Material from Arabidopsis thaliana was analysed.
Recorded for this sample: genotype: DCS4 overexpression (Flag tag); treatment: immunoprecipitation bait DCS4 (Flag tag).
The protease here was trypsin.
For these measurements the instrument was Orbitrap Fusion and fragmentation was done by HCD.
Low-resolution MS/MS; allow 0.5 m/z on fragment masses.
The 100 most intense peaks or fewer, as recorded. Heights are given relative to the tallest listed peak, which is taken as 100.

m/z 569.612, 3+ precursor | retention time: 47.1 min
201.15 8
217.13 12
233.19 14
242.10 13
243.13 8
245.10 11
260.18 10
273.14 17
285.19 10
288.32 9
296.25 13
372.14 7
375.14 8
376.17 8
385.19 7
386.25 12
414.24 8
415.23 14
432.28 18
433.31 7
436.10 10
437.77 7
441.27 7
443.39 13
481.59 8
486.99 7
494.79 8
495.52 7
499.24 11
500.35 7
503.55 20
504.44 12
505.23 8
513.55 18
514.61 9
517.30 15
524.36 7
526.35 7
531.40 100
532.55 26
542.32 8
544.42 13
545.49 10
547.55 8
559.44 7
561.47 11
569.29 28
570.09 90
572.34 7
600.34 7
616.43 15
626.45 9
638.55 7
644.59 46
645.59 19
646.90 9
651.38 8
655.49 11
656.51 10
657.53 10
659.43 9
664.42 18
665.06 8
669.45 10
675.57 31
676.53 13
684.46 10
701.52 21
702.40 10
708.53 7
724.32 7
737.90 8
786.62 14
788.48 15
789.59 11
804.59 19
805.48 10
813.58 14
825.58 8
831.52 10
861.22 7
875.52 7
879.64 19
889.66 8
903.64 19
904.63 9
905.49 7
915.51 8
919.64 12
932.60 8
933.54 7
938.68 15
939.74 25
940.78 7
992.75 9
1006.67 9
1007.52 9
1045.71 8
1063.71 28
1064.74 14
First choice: KTSDVIGSDEGTHFTL
Confidence: near certain
Mods: none
Chemical formula: C73H115N19O28
Monoisotopic mass: 1705.8159 Da
Interpreted peaks:
y2 233.19
y6 675.57
y7 804.59
y8 919.64
y9 1006.67
y10 1063.71
y12++ 638.55
b4 432.28
b5 531.40
b6 644.59
b7 701.52
b9 903.64
b13++ 664.42
b14++ 737.90
y5-H2O 600.34
b6-H2O 626.45
b7-NH3 684.46
b8 or b15++ 788.48
b4 isotope 433.31
b6 isotope 645.59
y6 isotope 676.53
b7 isotope 702.40
y7 isotope 805.48
b9 isotope 904.63
y10 isotope 1064.74